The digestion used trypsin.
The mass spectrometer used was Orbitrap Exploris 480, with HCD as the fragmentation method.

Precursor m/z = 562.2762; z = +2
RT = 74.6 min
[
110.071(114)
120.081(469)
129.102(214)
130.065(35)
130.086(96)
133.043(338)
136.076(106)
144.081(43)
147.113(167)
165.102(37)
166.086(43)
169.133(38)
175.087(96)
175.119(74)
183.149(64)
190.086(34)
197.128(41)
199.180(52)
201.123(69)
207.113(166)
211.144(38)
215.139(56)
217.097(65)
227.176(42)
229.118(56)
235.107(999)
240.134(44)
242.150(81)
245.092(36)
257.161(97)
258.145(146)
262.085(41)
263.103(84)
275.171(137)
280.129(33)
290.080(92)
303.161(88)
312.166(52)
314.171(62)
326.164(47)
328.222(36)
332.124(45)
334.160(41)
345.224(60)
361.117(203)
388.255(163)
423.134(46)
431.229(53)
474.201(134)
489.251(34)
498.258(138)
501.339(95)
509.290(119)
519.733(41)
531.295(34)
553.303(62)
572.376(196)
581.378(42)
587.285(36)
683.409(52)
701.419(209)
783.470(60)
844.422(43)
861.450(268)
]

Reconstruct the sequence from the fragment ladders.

Neutral mass 1122.538 Da (precursor m/z 562.2762, 2+).

y ions, from the C-terminus, starting at water plus a proton (19.018):
y1 147.113: +128.095 = K
y2 275.171: +128.058 = Q
y3 388.255: +113.084 = L/I
y4 501.339: +113.084 = L/I
y5 572.376: +71.037 = A
y6 701.419: +129.043 = E
y7 861.450: +160.031 = C(+57.02)
MH+ exceeds the last y ion by 262.10, corresponding to maybe D + F, or M + M; order not shown

Starting from a proton (1.007), the b series reads from the N-terminus:
b2 263.103: +262.096 = maybe D + F, or M + M; order not shown
b3 423.134: +160.031 = C(+57.02)

Reading, N- to C-terminus: {262.096}C[+57.0215]EALLQK (unresolved stretches are given as masses). Any L could be I.

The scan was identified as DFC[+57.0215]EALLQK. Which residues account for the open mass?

262.096: DF, 262.095 by calculation
Whole peptide: calculated 1122.538 Da, measured 1122.538.

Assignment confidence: 99%
Fragment annotation: [(120.08, "imm(F)"), (129.10, "y1-H2O"), (130.09, "y1-NH3"), (133.04, "imm(C(cam))"), (147.11, "y1"), (199.18, "int(LL-CO)"), (227.18, "int(LL)"), (235.11, "a2"), (242.15, "int(LQ)"), (245.09, "b2-H2O"), (257.16, "y2-H2O"), (258.15, "y2-NH3"), (262.09, "int(C[+57.0215]E-CO)"), (263.10, "b2"), (275.17, "y2"), (290.08, "int(C[+57.0215]E)"), (314.17, "int(EAL)"), (361.12, "int(C[+57.0215]EA)"), (388.26, "y3"), (423.13, "b3"), (431.23, "y7++"), (474.20, "int(C[+57.0215]EAL)"), (501.34, "y4"), (572.38, "y5"), (683.41, "y6-H2O"), (701.42, "y6"), (844.42, "y7-NH3"), (861.45, "y7")]